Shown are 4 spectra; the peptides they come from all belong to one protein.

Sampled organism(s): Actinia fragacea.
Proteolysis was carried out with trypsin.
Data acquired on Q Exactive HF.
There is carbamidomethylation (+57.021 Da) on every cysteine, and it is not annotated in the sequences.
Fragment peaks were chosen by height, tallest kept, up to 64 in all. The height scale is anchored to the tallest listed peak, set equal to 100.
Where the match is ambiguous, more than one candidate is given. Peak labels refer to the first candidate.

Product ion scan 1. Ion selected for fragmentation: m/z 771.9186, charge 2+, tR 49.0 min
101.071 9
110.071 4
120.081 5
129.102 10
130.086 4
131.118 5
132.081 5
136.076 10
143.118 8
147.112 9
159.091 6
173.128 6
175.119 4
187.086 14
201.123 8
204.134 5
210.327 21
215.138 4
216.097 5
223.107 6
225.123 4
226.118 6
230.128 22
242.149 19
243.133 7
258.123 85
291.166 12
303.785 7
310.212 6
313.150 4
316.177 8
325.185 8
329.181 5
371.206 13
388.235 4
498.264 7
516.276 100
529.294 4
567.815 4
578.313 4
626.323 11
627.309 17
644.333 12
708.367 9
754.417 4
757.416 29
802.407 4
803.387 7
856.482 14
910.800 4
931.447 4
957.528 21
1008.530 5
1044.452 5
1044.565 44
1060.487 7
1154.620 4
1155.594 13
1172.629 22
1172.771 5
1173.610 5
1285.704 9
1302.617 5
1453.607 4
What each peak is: 101.071 = imm(Q), 129.102 = y1-H2O, 130.086 = y1-NH3, 147.112 = y1, 159.091 = imm(W), 173.128 = internal-TV-CO, 201.123 = internal-TV, 204.134 = y2, 216.097 = internal-QS, 226.118 = internal-QP, 230.128 = a2, 242.149 = internal-LQ, 258.123 = b2, 291.166 = y3, 313.150 = internal-PQS, 329.181 = internal-LQS, 371.206 = b3, 498.264 = y5-H2O, 516.276 = y5, 626.323 = y6-H2O, 627.309 = y6-NH3, 644.333 = y6, 757.416 = y7, 856.482 = y8, 957.528 = y9, 1044.565 = y10, 1154.620 = y11-H2O, 1155.594 = y11-NH3, 1172.629 = y11, 1285.704 = y12
Proposed peptides: {"AWLQSTVIQPQSGK": "99%"}
Probably mixed in: IEELEQELEQER, charge 2, m/z 772.88; its peaks: 175.119 = y1, 243.133 = b2, 803.387 = y6, 931.447 = y7, 1060.487 = y8, 1302.617 = y10

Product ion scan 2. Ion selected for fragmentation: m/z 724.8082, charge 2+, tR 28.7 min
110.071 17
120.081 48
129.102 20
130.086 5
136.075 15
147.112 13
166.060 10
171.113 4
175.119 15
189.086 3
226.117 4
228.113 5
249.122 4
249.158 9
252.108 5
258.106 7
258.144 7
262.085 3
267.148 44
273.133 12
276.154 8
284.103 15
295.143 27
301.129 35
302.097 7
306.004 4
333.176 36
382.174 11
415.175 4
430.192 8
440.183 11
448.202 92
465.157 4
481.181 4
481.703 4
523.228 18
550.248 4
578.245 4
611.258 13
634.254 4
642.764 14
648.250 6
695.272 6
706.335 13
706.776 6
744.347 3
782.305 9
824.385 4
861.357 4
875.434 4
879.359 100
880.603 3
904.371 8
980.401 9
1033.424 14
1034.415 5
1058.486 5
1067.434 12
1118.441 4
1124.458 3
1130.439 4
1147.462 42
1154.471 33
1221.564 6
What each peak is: 120.081 = imm(F), 175.119 = y1, 189.086 = internal-ST, 267.148 = a2, 295.143 = b2, 382.174 = b3, 440.183 = y8++, 481.703 = y9-H2O++, 523.228 = y4, 642.764 = y12-NH3++, 695.272 = y6, 782.305 = y7, 861.357 = y8-H2O, 879.359 = y8, 980.401 = y9, 1067.434 = y10, 1154.471 = y11
Proposed peptides: {"FFSSTPSGDTSCR": "99%"}

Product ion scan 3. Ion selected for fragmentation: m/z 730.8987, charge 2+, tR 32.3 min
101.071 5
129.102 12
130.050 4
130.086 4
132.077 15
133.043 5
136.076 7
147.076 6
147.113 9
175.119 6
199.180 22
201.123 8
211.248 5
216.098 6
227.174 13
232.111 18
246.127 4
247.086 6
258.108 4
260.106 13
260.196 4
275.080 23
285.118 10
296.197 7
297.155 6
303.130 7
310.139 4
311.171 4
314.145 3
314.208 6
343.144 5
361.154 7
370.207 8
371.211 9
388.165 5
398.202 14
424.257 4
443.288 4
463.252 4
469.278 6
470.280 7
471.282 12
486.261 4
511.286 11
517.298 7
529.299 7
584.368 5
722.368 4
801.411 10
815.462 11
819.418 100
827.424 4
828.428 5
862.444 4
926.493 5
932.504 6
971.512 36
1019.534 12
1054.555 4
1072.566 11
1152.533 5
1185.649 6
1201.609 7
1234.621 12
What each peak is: 101.071 = imm(Q), 129.102 = y1-H2O, 130.086 = y1-NH3, 147.113 = y1, 199.180 = a2, 227.174 = b2, 285.118 = internal-SQS-H2O, 296.197 = b3-H2O, 303.130 = internal-SQS, 314.208 = b3, 424.257 = b4-H2O, 463.252 = y5, 511.286 = b5-H2O, 529.299 = b5, 722.368 = y8, 801.411 = y9-H2O, 819.418 = y9, 932.504 = y10, 1019.534 = y11, 1234.621 = y13
Proposed peptides: {"IISQSIPGTTGTTGK": "99%"}

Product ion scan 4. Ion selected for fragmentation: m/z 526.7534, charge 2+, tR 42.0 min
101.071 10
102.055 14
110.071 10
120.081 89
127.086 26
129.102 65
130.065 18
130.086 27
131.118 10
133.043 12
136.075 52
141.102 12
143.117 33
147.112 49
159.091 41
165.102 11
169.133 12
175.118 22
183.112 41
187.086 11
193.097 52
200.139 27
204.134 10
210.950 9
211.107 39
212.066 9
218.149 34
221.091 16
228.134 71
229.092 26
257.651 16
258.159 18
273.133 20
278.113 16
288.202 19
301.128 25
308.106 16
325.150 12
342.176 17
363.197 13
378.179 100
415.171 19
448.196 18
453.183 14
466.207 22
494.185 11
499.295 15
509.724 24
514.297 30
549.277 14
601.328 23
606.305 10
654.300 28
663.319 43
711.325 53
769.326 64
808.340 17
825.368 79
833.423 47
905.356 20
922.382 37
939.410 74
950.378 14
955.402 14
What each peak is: 120.081 = imm(F), 129.102 = y1-H2O, 130.086 = y1-NH3, 133.043 = imm(C(cam)), 147.112 = y1, 159.091 = imm(W), 200.139 = a2, 211.107 = b2-NH3, 218.149 = y2, 228.134 = b2, 229.092 = internal-NN, 273.133 = internal-NW-CO, 301.128 = internal-NW, 308.106 = internal-FC, 325.150 = b3-NH3, 342.176 = b3, 378.179 = y3, 415.171 = internal-NNW, 448.196 = internal-NWF, 494.185 = internal-WFC, 711.325 = y5, 808.340 = y6-NH3, 825.368 = y6, 922.382 = y7-NH3, 939.410 = y7
Proposed peptides: {"INNWFCAK": "99%"}

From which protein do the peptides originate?
MAM and LDL-receptor class A domain-containing protein 2-like (LOC116297172, A0A6P8I808, Actinia tenebrosa).